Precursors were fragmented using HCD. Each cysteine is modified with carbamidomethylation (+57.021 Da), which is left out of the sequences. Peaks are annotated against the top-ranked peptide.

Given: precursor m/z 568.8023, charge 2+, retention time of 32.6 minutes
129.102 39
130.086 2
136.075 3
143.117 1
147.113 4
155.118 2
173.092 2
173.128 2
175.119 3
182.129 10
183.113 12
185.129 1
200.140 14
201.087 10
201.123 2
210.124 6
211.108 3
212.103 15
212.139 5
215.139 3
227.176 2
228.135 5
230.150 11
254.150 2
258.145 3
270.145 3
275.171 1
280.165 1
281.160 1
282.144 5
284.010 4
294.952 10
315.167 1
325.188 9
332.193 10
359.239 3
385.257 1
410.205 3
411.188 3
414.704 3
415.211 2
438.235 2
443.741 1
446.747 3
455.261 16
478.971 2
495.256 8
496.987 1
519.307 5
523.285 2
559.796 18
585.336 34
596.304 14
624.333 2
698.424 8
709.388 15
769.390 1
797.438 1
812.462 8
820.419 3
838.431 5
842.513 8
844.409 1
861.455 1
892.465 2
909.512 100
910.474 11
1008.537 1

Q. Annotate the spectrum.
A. y1 (147.113) | y2 (275.171) | y3 (332.193) | y4 (495.256) | y5 (596.304) | y6 (709.388) | y7 (838.431) | y9 (1008.537) | b2 (228.135) | y1-H2O (129.102) | y1-NH3 (130.086) | y2-NH3 (258.145) | y3-NH3 (315.167) | y7-H2O (820.419) | b2-H2O (210.124) | b2-NH3 (211.108) | b3-H2O (281.160) | b3-NH3 (282.144) | b4-H2O (410.205) | b4-NH3 (411.188) | b5-H2O (523.285) | b6-H2O (624.333) | a2 (200.140) | parent-H2O^2+ (559.796) | immonium Y (136.075)

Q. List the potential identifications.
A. QVAEITYGQK
How sure: near certain

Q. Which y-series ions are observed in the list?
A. y1, y2, y3, y4, y5, y6, y7 and y9.

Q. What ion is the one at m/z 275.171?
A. What appears at m/z 275.171 is y2, namely the last 2 residues (QK), charge 1+.

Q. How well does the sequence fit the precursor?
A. That is an error of +2.4 ppm, since the calculated m/z is 568.8009.